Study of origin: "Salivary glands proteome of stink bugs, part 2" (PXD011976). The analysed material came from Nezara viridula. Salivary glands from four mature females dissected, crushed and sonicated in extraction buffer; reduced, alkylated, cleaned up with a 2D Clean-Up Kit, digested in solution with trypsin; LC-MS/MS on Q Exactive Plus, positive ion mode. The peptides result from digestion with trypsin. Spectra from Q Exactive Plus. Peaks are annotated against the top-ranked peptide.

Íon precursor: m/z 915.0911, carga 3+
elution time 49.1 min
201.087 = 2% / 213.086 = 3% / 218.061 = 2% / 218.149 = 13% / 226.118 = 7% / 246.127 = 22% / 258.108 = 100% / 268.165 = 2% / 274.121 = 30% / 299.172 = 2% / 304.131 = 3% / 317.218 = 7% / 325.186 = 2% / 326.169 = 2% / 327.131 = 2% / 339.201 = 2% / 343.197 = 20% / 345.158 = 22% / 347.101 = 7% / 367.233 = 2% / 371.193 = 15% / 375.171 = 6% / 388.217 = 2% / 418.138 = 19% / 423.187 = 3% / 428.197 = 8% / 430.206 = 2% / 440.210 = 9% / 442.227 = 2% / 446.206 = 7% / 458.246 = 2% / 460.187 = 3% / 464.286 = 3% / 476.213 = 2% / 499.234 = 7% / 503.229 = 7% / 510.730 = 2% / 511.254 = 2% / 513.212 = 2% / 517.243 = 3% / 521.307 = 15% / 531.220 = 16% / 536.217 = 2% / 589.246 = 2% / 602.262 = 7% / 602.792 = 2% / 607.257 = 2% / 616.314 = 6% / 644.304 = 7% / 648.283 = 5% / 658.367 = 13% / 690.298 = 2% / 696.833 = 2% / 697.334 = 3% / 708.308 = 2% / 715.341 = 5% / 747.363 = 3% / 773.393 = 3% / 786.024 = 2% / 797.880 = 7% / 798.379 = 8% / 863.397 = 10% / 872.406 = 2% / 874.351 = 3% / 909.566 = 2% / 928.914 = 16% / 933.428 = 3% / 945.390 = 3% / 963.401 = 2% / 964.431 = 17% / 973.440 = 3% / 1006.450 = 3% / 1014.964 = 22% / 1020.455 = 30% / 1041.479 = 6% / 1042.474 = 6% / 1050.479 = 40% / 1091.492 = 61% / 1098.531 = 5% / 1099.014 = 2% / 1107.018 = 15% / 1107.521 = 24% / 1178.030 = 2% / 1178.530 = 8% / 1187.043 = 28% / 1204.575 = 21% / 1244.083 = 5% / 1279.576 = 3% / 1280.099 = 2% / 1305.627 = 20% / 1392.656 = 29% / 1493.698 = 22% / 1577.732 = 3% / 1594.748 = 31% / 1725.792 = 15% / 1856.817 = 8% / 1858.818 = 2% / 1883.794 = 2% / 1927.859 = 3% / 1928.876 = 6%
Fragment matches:
  258.108 b3
  1091.492 y10
  1050.479 y20 2+
  1594.748 y15
  1020.455 y9
  274.121 int(IC[Carbamidomethyl])
  1392.656 y13
  1187.043 y22 2+
  1107.521 y21 2+ 13C
  1493.698 y14
  246.127 int(IC[Carbamidomethyl]-CO)
  345.158 int(AIC[Carbamidomethyl])
  1014.964 y19 2+
  1204.575 y11
  1305.627 y12
  343.197 a4
  964.431 y18 2+
  928.914 y17 2+
  531.220 b5
  1725.792 y16
  521.307 y5
  371.193 b4
  1107.018 y21 2+
  658.367 y6
  218.149 y2
  863.397 y16 2+
  1178.530 y22-NH3 2+
  798.379 b8-H2O
  1856.817 y17
  317.218 y3
  503.229 a5
  644.304 b6
  797.880 y15 2+
  446.206 int(C[Carbamidomethyl]IAT)
  616.314 a6
  375.171 int(ATAM)
  1928.876 y18 13C
  1041.479 y20-H2O 2+
  715.341 b7
  1006.450 y19-NH3 2+
  933.428 y8
  1927.859 y18
  773.393 y7
  1577.732 y15-NH3
  697.334 b7-H2O
  304.131 int(TAM)
  747.363 y14 2+
  464.286 y4
  602.792 y11 2+
  1178.030 y22-H2O 2+
  510.730 y9 2+
  696.833 y13 2+
  201.087 int(EA)
  513.212 b5-H2O
Top hit: GEAIC[Carbamidomethyl]IATAMMTTSTIASC[Carbamidomethyl]DHGFVAK (confidence 99%)
Molecular formula: C114H187N31O39S4 | Matched intensity: 83% | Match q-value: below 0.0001 | Taxon: Nezara viridula | Precursor neutral mass: 2742.251 Da | Residues whose order the peaks leave open: G1-A3, A25-K26